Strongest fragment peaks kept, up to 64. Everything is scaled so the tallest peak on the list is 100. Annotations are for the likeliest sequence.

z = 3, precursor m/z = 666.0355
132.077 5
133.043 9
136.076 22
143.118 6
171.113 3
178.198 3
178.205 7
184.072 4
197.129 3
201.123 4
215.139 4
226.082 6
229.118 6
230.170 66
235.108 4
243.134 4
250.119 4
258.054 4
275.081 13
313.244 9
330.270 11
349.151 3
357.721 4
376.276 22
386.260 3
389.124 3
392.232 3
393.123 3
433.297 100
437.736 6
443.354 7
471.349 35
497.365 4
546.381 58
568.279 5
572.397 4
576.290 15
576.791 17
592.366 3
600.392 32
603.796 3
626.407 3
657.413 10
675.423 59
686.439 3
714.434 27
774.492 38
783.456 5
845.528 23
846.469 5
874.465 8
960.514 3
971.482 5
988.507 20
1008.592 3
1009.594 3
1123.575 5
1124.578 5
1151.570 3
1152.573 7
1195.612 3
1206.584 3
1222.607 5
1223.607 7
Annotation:
433.297 → y2
230.170 → whole tag
675.423 → y4
546.381 → y3
774.492 → y5
471.349 → b2
600.392 → b3
714.434 → b4
845.528 → y6
136.076 → Imm-Y
376.276 → y1
988.507 → b6
576.791 → b7^2 iso1
576.290 → b7^2
275.081 → int(NC[Carbamidomethyl])
330.270 → a1
657.413 → y4-H2O
133.043 → Imm-C(cam)
874.465 → b5
443.354 → a2
1223.607 → b8 iso1
229.118 → int(VE)
437.736 → b5^2
143.118 → int(AV-CO)
1124.578 → a7 iso1
1222.607 → b8
971.482 → b6-NH3
846.469 → a5
1123.575 → a7
215.139 → int(LE-CO)
235.108 → int(YA)
572.397 → a3
201.123 → int(VE-CO)
357.721 → b4^2
243.134 → int(LE)
171.113 → int(AV)
1009.594 → y7 iso1
686.439 → a4
1008.592 → y7
960.514 → a6
389.124 → int(NC[Carbamidomethyl]N)
349.151 → int(NYA)
1151.570 → b7
First choice: K[TMT6plex]LENC[Carbamidomethyl]NYAVELGK[TMT6plex] (confidence 80%); else K[TMT6plex]IENC[Carbamidomethyl]NYAVELGK[TMT6plex] (confidence 20%)

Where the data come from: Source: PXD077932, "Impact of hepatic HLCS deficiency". Origin (species): Mus musculus. Experimental condition: run type: fraction series; material: liver; genotype: Hlcs floxed; time: 24 h fasted; tmt mix: eGFP-injected control and iCre-injected Hlcs liver knockout; fraction: 2. Protein cleavage by trypsin. Run on Orbitrap Fusion Lumos, fragmented with HCD.